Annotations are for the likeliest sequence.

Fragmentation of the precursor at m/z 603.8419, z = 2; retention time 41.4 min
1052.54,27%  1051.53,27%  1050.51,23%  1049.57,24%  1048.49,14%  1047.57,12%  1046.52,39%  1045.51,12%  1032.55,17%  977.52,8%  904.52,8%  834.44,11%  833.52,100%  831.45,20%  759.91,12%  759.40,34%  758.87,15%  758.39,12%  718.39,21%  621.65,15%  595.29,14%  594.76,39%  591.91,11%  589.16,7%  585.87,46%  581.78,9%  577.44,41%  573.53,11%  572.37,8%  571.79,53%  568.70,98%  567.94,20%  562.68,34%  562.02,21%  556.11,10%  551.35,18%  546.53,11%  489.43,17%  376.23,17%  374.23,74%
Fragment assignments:
718.39,y7
831.45,y8
376.23,b1
489.43,b2
904.52,b6
1032.55,b8
572.37,b3-H2O
594.76,parent-H2O++
Best hit: (+304.21)-ALTQADGAR (40%); or (+304.21)-AALASGEAGR (30%); or other (30%)
The evidence is split between these peptides.
Precursor neutral mass: 1205.669 Da

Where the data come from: Sample origin: Streptomyces formicae. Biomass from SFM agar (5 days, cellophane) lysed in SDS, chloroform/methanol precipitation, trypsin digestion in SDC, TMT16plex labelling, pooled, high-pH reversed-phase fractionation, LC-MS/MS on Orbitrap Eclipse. Recorded for this sample: material: whole-cell biomass; medium: SFM agar; time: 5 days growth. Proteins were digested with trypsin. Fragment spectra were generated by CID and measured on Orbitrap Eclipse. Fragment m/z values are accurate only to about 0.5.